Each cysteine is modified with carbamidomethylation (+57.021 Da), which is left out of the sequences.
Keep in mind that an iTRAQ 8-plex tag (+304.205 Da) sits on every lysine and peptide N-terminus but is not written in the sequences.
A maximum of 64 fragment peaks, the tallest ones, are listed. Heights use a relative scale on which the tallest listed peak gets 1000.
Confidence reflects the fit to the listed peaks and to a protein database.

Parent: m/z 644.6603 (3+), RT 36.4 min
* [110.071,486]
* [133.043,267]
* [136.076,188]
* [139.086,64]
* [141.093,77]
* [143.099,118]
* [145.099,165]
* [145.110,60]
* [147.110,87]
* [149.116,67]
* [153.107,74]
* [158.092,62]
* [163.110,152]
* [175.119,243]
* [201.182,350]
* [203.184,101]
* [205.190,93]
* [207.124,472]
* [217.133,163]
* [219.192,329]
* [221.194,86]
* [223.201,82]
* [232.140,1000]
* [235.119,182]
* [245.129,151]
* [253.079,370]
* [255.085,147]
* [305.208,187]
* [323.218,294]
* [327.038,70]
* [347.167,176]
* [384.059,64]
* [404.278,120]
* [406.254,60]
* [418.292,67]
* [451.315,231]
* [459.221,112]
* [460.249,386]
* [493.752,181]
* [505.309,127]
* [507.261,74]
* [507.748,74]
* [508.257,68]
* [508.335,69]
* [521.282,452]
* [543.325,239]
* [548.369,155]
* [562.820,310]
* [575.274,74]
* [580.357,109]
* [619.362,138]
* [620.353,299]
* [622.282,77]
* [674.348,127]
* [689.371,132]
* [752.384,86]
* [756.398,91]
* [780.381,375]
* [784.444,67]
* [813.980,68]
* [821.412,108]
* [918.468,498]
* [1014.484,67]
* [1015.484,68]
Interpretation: TDVCPHPFVDIN[+0.9840]GR
Confidence: 0.99
Lower-ranked matches: n/a
Modifications: deamidation on N12; Formula: C77[13C]7H130N23[15N]O26S; Matched intensity: 44%; Bond coverage: 12 of 13; Taxon: Penaeus vannamei; Order not fixed by the main ion series: P5-H6
Peak assignments:
H immonium: 110.071
C(cam) immonium: 133.043
y1-NH3: 158.092
y1: 175.119
y2: 232.140
y3: 347.167
b1: 406.254
PFVD internal: 459.221
y4: 460.249
b6(2+): 507.748
b2: 521.282
y5: 575.274
b3: 620.353
y6: 674.348
a4: 752.384
b4: 780.381
y7: 821.412
y8: 918.468
b6: 1014.484
b6+i: 1015.484

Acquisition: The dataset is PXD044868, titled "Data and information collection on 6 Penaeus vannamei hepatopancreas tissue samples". The sample comes from Penaeus vannamei. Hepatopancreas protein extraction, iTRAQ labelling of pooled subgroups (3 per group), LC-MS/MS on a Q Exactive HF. Conditions of this sample: material: hepatopancreas; treatment: white spot syndrome virus infection; time: 12 h post infection. Proteolysis: trypsin. Recorded on Q Exactive HF.